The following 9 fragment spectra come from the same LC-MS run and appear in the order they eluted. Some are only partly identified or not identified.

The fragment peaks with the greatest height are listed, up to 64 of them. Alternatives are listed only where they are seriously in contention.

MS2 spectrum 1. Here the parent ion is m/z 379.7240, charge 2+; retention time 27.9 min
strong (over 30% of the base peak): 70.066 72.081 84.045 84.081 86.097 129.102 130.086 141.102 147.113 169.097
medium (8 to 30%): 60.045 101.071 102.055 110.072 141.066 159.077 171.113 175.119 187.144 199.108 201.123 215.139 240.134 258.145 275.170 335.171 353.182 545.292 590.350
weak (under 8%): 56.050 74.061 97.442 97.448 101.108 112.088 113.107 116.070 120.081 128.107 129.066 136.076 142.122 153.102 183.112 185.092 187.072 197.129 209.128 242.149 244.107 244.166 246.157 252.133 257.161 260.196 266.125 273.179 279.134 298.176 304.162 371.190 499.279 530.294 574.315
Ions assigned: [(147.113, "y1"), (275.170, "y2"), (590.350, "y5"), (169.097, "b2"), (371.190, "b4"), (129.102, "y1-H2O"), (130.086, "y1-NH3"), (257.161, "y2-H2O"), (258.145, "y2-NH3"), (252.133, "b3-H2O"), (353.182, "b4-H2O"), (70.066, "a1"), (141.102, "a2"), (242.149, "a3"), (187.144, "int. TI-CO"), (197.129, "int. TI-H2O"), (215.139, "int. TI"), (74.061, "Imm-T"), (84.045, "Imm-Q-NH3"), (84.081, "Imm-K-NH3"), (86.097, "Imm-L/I"), (101.071, "Imm-Q"), (101.108, "Imm-K")]
Shortlist:
* (+26)-AATTIQK, good

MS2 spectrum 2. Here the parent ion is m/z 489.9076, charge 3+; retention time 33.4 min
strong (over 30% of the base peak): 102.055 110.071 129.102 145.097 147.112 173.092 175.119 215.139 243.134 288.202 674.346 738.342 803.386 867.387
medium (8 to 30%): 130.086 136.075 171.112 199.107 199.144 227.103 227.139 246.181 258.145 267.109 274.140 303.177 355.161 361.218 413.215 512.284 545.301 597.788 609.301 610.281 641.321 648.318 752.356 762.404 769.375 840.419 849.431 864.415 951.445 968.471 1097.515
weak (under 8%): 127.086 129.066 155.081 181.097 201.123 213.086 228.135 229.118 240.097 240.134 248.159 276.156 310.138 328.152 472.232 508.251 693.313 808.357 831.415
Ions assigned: [(147.112, "y1"), (276.156, "y2"), (413.215, "y3"), (512.284, "y4"), (641.321, "y5"), (769.375, "y6"), (840.419, "y7"), (968.471, "y8"), (1097.515, "y9"), (597.788, "y10 2+"), (648.318, "y11 2+"), (173.092, "b2"), (274.140, "b3"), (129.102, "y1-H2O"), (130.086, "y1-NH3"), (258.145, "y2-H2O"), (752.356, "y6-NH3"), (951.445, "y8-NH3"), (155.081, "b2-H2O"), (610.281, "b6-H2O"), (145.097, "a2"), (310.138, "int. TPQ(deam)-H2O"), (328.152, "int. TPQ(deam)"), (355.161, "int. PQ(deam)Q"), (102.055, "Imm-E"), (110.071, "Imm-H")]
Shortlist:
* TATPQ(deam)QAQEVHEK, good
* TATPQQ(deam)AQEVHEK, speculative
The fragments leave the site open.

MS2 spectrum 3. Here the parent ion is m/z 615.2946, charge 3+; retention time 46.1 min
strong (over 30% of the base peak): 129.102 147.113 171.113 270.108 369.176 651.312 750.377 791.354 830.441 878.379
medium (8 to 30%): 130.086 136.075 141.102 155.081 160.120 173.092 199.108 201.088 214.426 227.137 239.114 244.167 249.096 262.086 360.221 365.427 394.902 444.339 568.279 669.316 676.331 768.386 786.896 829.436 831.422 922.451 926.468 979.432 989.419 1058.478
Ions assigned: [(147.113, "y1"), (676.331, "y6"), (791.354, "y7"), (878.379, "y8"), (979.432, "y9"), (239.114, "b2"), (568.279, "b5"), (669.316, "b6"), (768.386, "b7"), (129.102, "y1-H2O"), (130.086, "y1-NH3"), (1058.478, "y10-H2O"), (651.312, "b6-H2O"), (750.377, "b7-H2O"), (171.113, "int. PT-CO"), (199.108, "int. PT")]
Shortlist:
* THTEVTVPTSN(deam)GDQTQK, good

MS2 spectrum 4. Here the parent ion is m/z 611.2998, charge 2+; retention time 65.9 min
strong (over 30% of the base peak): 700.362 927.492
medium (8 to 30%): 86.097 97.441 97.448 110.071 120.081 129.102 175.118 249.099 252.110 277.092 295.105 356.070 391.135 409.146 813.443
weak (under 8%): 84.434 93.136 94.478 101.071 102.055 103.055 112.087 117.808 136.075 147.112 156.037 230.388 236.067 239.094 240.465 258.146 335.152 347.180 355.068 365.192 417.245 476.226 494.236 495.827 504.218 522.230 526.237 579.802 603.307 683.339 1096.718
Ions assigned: [(175.118, "y1"), (417.245, "y3"), (603.307, "y5"), (700.362, "y6"), (813.443, "y7"), (927.492, "y8"), (295.105, "b2"), (409.146, "b3"), (522.230, "b4"), (683.339, "y6-NH3"), (277.092, "b2-H2O"), (391.135, "b3-H2O"), (504.218, "b4-H2O"), (494.236, "a4"), (252.110, "int. HN"), (365.192, "int. HNI"), (86.097, "Imm-L/I"), (102.055, "Imm-E"), (110.071, "Imm-H"), (112.087, "Imm-R-NH3")]
Shortlist:
* (ac)-DHNIPGELER, fair

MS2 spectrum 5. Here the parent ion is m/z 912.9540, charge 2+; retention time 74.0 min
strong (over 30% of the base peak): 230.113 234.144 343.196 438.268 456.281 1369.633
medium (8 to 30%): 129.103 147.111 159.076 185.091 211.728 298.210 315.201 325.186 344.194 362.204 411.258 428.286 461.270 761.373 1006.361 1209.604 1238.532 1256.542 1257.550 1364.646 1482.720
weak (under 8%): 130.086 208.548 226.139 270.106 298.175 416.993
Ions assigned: [(147.111, "y1"), (234.144, "y2"), (362.204, "y3"), (461.270, "y4"), (761.373, "y7"), (1256.542, "y11"), (1369.633, "y12"), (1482.720, "y13"), (159.076, "b2"), (230.113, "b3"), (343.196, "b4"), (456.281, "b5"), (1364.646, "b13"), (129.103, "y1-H2O"), (130.086, "y1-NH3"), (344.194, "y3-H2O"), (1238.532, "y11-H2O"), (325.186, "b4-H2O"), (438.268, "b5-H2O"), (315.201, "a4"), (428.286, "a5"), (298.210, "int. ALL"), (1257.550, "y11 isotope")]
Shortlist:
* SAALLLQN(deam)DHNADVQSK, tentative
* SAALLLQ(deam)NDHNADVQSK, tentative
The fragments leave the site open.

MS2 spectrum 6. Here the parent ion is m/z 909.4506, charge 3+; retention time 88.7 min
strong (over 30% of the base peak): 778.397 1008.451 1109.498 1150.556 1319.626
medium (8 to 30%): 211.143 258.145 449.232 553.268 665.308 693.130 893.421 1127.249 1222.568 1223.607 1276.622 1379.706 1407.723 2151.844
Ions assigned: [(449.232, "y4"), (665.308, "y6"), (778.397, "y7"), (893.421, "y8"), (1008.451, "y9"), (1109.498, "y10"), (1222.568, "y11"), (1319.626, "y12"), (258.145, "b3"), (1407.723, "b13"), (553.268, "b6-H2O"), (1276.622, "b12-H2O"), (211.143, "int. LP")]
Shortlist:
* VGTPTDIHSEKELPITN(deam)DITDSSQK, good

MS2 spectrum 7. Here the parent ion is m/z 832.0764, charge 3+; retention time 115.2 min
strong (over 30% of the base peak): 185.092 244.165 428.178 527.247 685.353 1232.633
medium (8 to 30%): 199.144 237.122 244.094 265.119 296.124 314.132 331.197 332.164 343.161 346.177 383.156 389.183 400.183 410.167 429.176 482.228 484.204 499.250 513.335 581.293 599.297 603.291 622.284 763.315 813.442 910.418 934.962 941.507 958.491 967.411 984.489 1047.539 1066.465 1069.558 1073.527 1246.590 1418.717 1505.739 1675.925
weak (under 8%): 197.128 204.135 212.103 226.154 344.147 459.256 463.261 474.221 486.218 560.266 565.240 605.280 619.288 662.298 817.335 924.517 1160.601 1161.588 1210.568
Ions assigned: [(244.165, "y2"), (331.197, "y3"), (459.256, "y4"), (685.353, "y6"), (813.442, "y7"), (941.507, "y8"), (1069.558, "y9"), (1232.633, "y10"), (1418.717, "y11"), (1505.739, "y12"), (934.962, "y15 2+"), (984.489, "y16 2+"), (185.092, "b2"), (314.132, "b3"), (428.178, "b4"), (527.247, "b5"), (226.154, "y2-H2O"), (296.124, "b3-H2O"), (410.167, "b4-H2O"), (1073.527, "b18-H2O 2+"), (400.183, "a4"), (499.250, "a5"), (199.144, "int. VV"), (237.122, "int. TY-CO"), (244.094, "int. EN"), (265.119, "int. TY"), (343.161, "int. ENV"), (565.240, "int. SWYQ")]
Shortlist:
* (+26)-ASENVVTYVSWYQQKPEQSPK, good

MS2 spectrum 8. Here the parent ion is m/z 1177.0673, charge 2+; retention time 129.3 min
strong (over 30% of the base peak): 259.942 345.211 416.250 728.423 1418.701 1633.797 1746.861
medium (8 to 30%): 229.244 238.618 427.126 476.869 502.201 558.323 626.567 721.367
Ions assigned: [(345.211, "y3"), (416.250, "y4"), (558.323, "y6"), (728.423, "y8")]
Shortlist:
* SQEGGFLSQTEEC(cam)GLGLAAAPTK picked at isotope +2, tentative
* SQEGGFLSQ(deam)TEEC(cam)GLGLAAAPTK picked at isotope +1, speculative
The extra dalton could be deamidation or an isotope peak.

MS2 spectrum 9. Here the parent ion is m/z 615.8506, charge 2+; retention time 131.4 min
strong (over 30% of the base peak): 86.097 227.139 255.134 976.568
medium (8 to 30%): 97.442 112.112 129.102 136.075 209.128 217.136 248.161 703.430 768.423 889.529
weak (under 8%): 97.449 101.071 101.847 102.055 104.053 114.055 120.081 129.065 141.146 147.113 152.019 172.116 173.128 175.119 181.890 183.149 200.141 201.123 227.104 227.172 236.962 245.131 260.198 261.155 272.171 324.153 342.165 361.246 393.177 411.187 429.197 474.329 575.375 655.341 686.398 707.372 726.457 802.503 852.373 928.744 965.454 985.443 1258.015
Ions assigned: [(147.113, "y1"), (248.161, "y2"), (361.246, "y3"), (474.329, "y4"), (575.375, "y5"), (703.430, "y6"), (802.503, "y7"), (889.529, "y8"), (976.568, "y9"), (255.134, "b2"), (342.165, "b3"), (429.197, "b4"), (129.102, "y1-H2O"), (324.153, "b3-H2O"), (411.187, "b4-H2O"), (114.055, "a1"), (227.139, "a2"), (173.128, "int. LS-CO"), (201.123, "int. LS"), (86.097, "Imm-L/I"), (101.071, "Imm-Q")]
Shortlist:
* (+26)-DLSSVQTLLTK, fair

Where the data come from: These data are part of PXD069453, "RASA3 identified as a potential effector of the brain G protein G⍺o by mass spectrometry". Species: Mus musculus. Conditions of this sample: material: whole brain lysate immunoprecipitate; treatment: control IgG IP; extract: gel plug in-gel tryptic digest. Proteolytic enzyme: trypsin. Recorded with HCD fragmentation (instrument: Q Exactive Plus).